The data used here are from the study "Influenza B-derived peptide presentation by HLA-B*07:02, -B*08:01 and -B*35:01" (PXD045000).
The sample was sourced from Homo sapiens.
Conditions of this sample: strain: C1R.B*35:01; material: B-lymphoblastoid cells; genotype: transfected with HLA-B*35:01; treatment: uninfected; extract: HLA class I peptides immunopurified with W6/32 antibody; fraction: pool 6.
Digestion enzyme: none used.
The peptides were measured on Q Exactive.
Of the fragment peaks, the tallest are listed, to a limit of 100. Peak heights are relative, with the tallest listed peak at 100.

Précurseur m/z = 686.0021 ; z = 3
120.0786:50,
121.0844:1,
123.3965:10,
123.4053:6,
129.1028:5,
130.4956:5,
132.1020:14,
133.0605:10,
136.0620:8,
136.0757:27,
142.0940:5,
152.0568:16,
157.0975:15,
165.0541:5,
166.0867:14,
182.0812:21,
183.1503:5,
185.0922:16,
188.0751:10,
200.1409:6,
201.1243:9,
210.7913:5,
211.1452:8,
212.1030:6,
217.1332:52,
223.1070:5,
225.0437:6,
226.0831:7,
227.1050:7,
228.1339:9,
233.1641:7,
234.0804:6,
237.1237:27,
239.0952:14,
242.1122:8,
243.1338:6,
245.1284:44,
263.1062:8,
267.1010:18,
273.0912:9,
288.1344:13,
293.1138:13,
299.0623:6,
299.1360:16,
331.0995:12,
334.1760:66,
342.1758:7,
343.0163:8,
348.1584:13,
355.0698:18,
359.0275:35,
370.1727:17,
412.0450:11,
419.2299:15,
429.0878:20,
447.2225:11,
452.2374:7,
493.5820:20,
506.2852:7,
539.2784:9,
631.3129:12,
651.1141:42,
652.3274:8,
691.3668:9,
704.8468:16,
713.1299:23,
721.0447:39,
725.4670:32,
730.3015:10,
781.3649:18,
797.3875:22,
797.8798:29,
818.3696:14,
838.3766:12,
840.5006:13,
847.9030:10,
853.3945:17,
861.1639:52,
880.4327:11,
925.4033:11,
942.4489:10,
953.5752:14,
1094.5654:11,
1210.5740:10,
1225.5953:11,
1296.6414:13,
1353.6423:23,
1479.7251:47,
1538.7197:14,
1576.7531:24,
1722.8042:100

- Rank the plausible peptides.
  SPGGAGSDTLVRYFANEPFA, confident, 99%

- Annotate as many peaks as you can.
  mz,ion
120.08,Imm-F
136.08,Imm-Y
157.10,a2
185.09,b2
212.10,int PGG
237.12,y2
242.11,b3
299.14,b4
334.18,y3
342.18,a5
370.17,b5
631.31,b13(2+)
704.85,b14(2+)
730.30,b9
797.39,b16(2+)
853.39,b17-NH3(2+)
942.45,b11
1479.73,b15
1576.75,b16-NH3
1722.80,b17

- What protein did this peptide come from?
  Sortilin-related receptor (SORL1, Q92673), residues 393 to 412.